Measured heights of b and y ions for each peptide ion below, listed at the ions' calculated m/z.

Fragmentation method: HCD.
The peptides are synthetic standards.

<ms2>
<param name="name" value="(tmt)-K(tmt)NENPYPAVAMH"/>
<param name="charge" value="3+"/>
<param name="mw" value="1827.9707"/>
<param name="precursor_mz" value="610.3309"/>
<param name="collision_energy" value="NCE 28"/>
<mass_to_charge>156.077 287.117 294.218 351.239 358.154 415.760 457.223 472.782 521.308 602.840 625.313 651.366 686.885 736.419 771.938 830.514 837.458 885.429 944.557 1204.673</mass_to_charge>
<relInt>10000 2100 200 100 1000 800 200 2400 900 6899 800 500 4900 4500 7900 100 2200 300 400 600</relInt>
<ion>"y1+" "y2+" "b1++" "b2++" "y3+" "b3++" "y4+" "b4++" "b5++" "b6++" "y6+" "b7++" "b8++" "b9++" "b10++" "b3+" "b11++" "y8+" "b4+" "b6+"</ion>
</ms2>

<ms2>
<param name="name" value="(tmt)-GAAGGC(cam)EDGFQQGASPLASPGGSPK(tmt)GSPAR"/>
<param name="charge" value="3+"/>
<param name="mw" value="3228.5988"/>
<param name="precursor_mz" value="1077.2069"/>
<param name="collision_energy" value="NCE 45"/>
<mass_to_charge>120.081 175.119 246.156 287.192 343.209 358.229 429.266 430.241 471.290 486.287 487.262 543.309 571.828 620.354 663.870 699.389 703.339 832.382 941.573 947.409 1004.430 1028.605 1085.626 1142.648 1151.499 1239.701 1279.557 1326.733 1397.770 1407.616 1464.637 1510.854 1607.907 1694.939</mass_to_charge>
<relInt>7500 1899 200 2500 1300 4800 4700 600 500 4099 1200 5200 200 1300 400 300 4700 3000 1600 10000 10000 400 700 1100 3501 5000 1400 1899 1300 400 300 500 1100 300</relInt>
<ion>"Imm-F" "y1+" "y2+" "b1+" "y3+" "b2+" "b3+" "y4+" "y7++" "b4+" "y5+" "b5+" "y10++" "y11++" "y12++" "y13++" "b6+" "b7+" "y7+" "b8+" "b9+" "y8+" "y9+" "y10+" "b10+" "y11+" "b11+" "y12+" "y13+" "b12+" "b13+" "y14+" "y15+" "y16+"</ion>
</ms2>

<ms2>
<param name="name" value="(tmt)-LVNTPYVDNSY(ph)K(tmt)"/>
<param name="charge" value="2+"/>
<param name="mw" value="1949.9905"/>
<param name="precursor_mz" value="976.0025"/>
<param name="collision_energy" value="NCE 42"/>
<mass_to_charge>343.254 376.276 442.323 556.366 619.305 657.413 706.337 820.380 917.529 935.407 1016.598 1034.476 1131.625 1245.668 1294.592</mass_to_charge>
<relInt>10000 3201 4299 5698 1000 2300 900 1700 500 900 200 300 400 200 400</relInt>
<ion>"b1+" "y1+" "b2+" "b3+" "y2+" "b4+" "y3+" "y4+" "b6+" "y5+" "b7+" "y6+" "b8+" "b9+" "y8+"</ion>
</ms2>

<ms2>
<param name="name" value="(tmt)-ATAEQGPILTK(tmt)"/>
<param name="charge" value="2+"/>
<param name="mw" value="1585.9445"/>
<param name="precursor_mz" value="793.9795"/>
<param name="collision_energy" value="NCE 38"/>
<mass_to_charge>301.207 376.276 400.776 402.255 473.292 477.323 590.407 602.335 703.492 730.393 787.415 800.544 857.566 884.468 985.624 997.552 1110.636 1114.667 1185.704 1211.683 1286.752</mass_to_charge>
<relInt>9302 10000 100 7500 6001 9800 7300 9600 400 6401 6201 4299 6001 800 1600 2900 1700 1100 1100 700 1200</relInt>
<ion>"b1+" "y1+" "y5++" "b2+" "b3+" "y2+" "y3+" "b4+" "y4+" "b5+" "b6+" "y5+" "y6+" "b7+" "y7+" "b8+" "b9+" "y8+" "y9+" "b10+" "y10+"</ion>
</ms2>

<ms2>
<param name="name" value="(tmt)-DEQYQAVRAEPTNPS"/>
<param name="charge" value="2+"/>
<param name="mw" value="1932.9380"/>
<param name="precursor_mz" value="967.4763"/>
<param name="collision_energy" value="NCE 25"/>
<mass_to_charge>203.103 317.146 345.197 474.240 515.246 602.298 644.289 710.357 715.326 758.883 765.362 809.407 866.429 871.427 893.420 914.955 1041.532 1063.526 1169.591 1419.707</mass_to_charge>
<relInt>1600 600 2300 1500 3999 800 600 4399 500 700 700 700 10000 700 800 900 700 1100 500 800</relInt>
<ion>"y2+" "y3+" "b1+" "b2+" "y5+" "b3+" "y6+" "b10++" "y7+" "b11++" "b4+" "b12++" "b13++" "y8+" "b5+" "b14++" "y10+" "b7+" "y11+" "b10+"</ion>
</ms2>

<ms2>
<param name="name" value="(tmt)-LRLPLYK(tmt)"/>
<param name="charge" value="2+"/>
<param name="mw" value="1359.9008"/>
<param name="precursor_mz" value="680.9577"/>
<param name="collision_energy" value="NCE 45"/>
<mass_to_charge>343.254 376.276 499.355 539.339 612.439 652.423 709.492 749.476 822.576 862.560 985.640 1018.661</mass_to_charge>
<relInt>5688 6377 10000 5347 1379 1207 345 8623 1207 2069 1207 345</relInt>
<ion>"b1+" "y1+" "b2+" "y2+" "b3+" "y3+" "b4+" "y4+" "b5+" "y5+" "b6+" "y6+"</ion>
</ms2>

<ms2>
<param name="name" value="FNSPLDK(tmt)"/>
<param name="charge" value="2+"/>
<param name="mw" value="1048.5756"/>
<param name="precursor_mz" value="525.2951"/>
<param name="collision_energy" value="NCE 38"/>
<mass_to_charge>262.119 349.151 351.223 376.276 394.739 491.303 604.387 701.440 788.472 902.514</mass_to_charge>
<relInt>5698 1300 7202 7100 1100 10000 5498 6299 2100 100</relInt>
<ion>"b2+" "b3+" "y4++" "y1+" "y5++" "y2+" "y3+" "y4+" "y5+" "y6+"</ion>
</ms2>

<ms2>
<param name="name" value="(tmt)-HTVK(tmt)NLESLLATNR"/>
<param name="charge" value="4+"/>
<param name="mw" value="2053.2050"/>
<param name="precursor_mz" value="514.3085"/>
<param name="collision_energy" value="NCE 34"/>
<mass_to_charge>175.119 184.118 231.127 234.642 284.176 287.669 289.162 308.873 346.887 367.229 384.582 390.210 427.596 456.606 461.247 462.805 468.277 494.301 519.827 567.345 574.331 576.369 640.890 684.406 687.415 740.948 744.441 774.447 797.490 903.489</mass_to_charge>
<relInt>900 200 100 500 300 400 400 900 5098 800 3601 3201 3501 3601 10000 2200 900 100 5098 300 7798 2000 3501 5801 1000 2500 300 2700 200 600</relInt>
<ion>"y1+" "b1++" "y4++" "b2++" "b3++" "y5++" "y2+" "b4+++" "b5+++" "b1+" "b6+++" "y3+" "b7+++" "b8+++" "y4+" "b4++" "b2+" "b9+++" "b5++" "b3+" "y5+" "b6++" "b7++" "b8++" "y6+" "b9++" "y11++" "y7+" "b10++" "y8+"</ion>
</ms2>

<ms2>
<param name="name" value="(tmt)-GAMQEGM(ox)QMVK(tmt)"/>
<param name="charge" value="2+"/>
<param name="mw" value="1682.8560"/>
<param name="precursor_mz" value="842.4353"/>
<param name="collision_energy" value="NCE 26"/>
<mass_to_charge>376.276 489.269 746.370 1308.595</mass_to_charge>
<relInt>10000 2500 5000 2500</relInt>
<ion>"y1+" "b3+" "b5+" "b10+"</ion>
</ms2>

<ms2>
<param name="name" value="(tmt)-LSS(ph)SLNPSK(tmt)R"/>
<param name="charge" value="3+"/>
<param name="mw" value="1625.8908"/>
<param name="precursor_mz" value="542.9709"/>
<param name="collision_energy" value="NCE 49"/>
<mass_to_charge>175.119 266.692 310.208 343.254 358.734 415.756 430.286 515.814 532.377 716.462 830.505 943.589</mass_to_charge>
<relInt>10000 300 300 7798 2500 800 2300 300 400 1600 600 300</relInt>
<ion>"y1+" "y2++" "y3++" "b1+" "y4++" "y5++" "b2+" "y7++" "y2+" "y4+" "y5+" "y6+"</ion>
</ms2>

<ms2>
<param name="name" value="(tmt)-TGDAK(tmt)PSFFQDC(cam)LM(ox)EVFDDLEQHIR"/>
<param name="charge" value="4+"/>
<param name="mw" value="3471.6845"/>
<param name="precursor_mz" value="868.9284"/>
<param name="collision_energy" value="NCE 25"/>
<mass_to_charge>175.119 288.203 398.227 425.262 455.741 466.284 503.266 513.254 553.320 558.327 586.788 631.861 636.323 682.363 700.844 705.395 769.424 774.362 795.447 826.938 830.904 906.953 910.474 963.495 1025.501 1037.013 1062.504 1100.198 1101.534 1151.068 1172.569 1271.638 1282.116 1339.630 1400.680</mass_to_charge>
<relInt>2380 1428 1904 1904 1428 9048 2380 476 2380 952 1904 3333 1428 2856 952 2856 4285 952 1428 4285 952 5713 2380 8096 4761 2380 952 476 4761 1904 10000 2380 476 476 1428</relInt>
<ion>"y1+" "y2+" "y6++" "y3+" "y7++" "b5++" "b3+" "y8++" "y4+" "b7++" "y9++" "b8++" "y10++" "y5+" "y11++" "b9++" "b10++" "y12++" "y6+" "b11++" "y13++" "b12++" "y7+" "b13++" "y8+" "b14++" "b23+++" "b24+++" "b15++" "b16++" "y9+" "y10+" "b18++" "b19++" "y11+"</ion>
</ms2>

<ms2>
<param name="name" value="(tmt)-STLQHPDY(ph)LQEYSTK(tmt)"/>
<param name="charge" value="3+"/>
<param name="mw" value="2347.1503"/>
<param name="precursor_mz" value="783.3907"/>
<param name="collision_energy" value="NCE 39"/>
<mass_to_charge>317.202 376.276 398.729 418.250 447.256 477.323 504.769 531.334 564.355 626.284 659.393 682.826 727.419 746.855 776.860 796.451 811.377 856.461 984.520 1008.531 1097.604 1340.634</mass_to_charge>
<relInt>800 3101 1600 2100 200 2300 5000 3501 4399 3999 10000 1000 3601 500 200 3601 200 2000 1200 200 500 100</relInt>
<ion>"b1+" "y1+" "b5++" "b2+" "b6++" "y2+" "b7++" "b3+" "y3+" "b8++" "b4+" "b9++" "y4+" "b10++" "y10++" "b5+" "b11++" "y5+" "y6+" "b7+" "y7+" "y8+"</ion>
</ms2>

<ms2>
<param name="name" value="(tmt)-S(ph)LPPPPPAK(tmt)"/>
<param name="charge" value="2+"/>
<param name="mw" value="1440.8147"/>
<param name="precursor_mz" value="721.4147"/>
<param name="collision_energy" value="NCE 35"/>
<mass_to_charge>321.213 369.739 376.276 397.169 418.266 447.313 466.792 510.253 544.366 607.305 641.418 738.471 835.524 932.577 1045.661</mass_to_charge>
<relInt>1400 1899 1400 4199 1801 200 2900 600 2600 400 5898 10000 4800 3899 200</relInt>
<ion>"y4++" "y5++" "y1+" "b1+" "y6++" "y2+" "y7++" "b2+" "y3+" "b3+" "y4+" "y5+" "y6+" "y7+" "y8+"</ion>
</ms2>